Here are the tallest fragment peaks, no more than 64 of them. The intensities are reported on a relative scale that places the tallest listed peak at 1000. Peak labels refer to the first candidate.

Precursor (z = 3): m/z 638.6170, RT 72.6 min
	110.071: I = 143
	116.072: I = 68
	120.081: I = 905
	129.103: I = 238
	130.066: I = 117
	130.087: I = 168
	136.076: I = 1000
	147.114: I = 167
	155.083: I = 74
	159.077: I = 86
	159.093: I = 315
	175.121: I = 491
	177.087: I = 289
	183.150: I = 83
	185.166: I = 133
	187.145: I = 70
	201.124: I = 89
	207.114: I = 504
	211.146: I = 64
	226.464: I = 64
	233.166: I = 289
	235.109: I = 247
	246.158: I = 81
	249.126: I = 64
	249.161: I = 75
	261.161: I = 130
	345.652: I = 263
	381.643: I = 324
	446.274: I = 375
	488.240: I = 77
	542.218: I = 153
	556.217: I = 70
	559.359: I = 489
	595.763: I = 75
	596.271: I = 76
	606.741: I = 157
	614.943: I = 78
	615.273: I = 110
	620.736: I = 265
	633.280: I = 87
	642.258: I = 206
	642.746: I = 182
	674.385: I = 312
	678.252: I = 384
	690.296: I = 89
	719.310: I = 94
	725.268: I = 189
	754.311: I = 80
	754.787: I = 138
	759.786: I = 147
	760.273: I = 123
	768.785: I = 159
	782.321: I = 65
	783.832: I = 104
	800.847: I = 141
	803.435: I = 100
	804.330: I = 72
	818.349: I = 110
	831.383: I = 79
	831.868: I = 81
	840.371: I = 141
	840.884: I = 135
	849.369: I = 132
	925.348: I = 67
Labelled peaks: y1 +R at 175.12, y4 +GTI at 446.27, y5 +I at 559.36, y6 +D at 674.39, y7 +E at 803.44, y12(2+) at 783.83, y13(2+) +L at 840.37, y14(3+) +Y at 614.94, b2 +AY at 235.11, b7 at 925.35, y13-H2O(2+) at 831.38, y13-NH3(2+) at 831.87, a2 at 207.11, int(GT) at 159.08, int(LF-CO) at 233.17, int(LF) at 261.16, imm F at 120.08, imm Y at 136.08, imm W at 159.09, y14(3+) isotope at 615.27
Proposed sequence: AYLFNDYWEDIGTIR, carrying a calcium ion in place of two protons (+37.947 Da) at an undetermined site
P(correct): 90%

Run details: For digestion, trypsin was used. Peptide fragmentation: HCD.